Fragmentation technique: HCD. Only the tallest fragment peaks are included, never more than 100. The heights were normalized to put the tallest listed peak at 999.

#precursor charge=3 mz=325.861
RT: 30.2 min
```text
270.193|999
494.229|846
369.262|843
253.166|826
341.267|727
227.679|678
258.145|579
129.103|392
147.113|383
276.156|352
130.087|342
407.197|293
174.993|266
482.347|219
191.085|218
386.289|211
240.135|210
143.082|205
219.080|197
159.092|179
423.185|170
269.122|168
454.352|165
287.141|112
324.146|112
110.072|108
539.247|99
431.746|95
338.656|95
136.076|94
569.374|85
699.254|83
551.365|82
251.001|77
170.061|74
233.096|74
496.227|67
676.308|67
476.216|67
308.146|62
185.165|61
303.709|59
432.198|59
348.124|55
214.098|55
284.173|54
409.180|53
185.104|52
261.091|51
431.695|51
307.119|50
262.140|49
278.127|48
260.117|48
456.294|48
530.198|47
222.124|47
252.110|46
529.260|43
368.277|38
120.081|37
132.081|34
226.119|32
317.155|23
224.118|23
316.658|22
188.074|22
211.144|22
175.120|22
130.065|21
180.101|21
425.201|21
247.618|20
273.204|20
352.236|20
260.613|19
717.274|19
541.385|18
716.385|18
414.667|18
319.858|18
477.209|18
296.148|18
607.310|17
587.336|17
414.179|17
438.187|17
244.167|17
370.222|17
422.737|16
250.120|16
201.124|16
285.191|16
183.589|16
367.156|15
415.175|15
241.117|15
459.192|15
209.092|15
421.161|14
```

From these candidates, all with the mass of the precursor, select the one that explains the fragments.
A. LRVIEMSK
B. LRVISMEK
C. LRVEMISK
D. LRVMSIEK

Which one? B, LRVISMEK. Matched b and y ion counts: 8 for A, 12 for B, 5 for C and 7 for D.

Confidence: 0.99
Assigned peaks: y1-H2O = 129.103; y1-NH3 = 130.087; y1 = 147.113; int SM-CO = 191.085; int IS = 201.124; int SM = 219.080; int ME-CO = 233.096; y4^2+ = 247.618; b2-NH3 = 253.166; y2-H2O = 258.145; int ME = 261.091; b2 = 270.193; y2 = 276.156; b5^2+ = 285.191; precursor-H2O^3+ = 319.858; a3 = 341.267; int SME = 348.124; b3-NH3 = 352.236; b3 = 369.262; y3 = 407.197; y7-H2O^2+ = 422.737; y7^2+ = 431.746; a4 = 454.352; int RVIS = 456.294; y4-H2O = 476.216; b4 = 482.347; y4 = 494.229; a5 = 541.385; b5-H2O = 551.365; b5 = 569.374; y5 = 607.310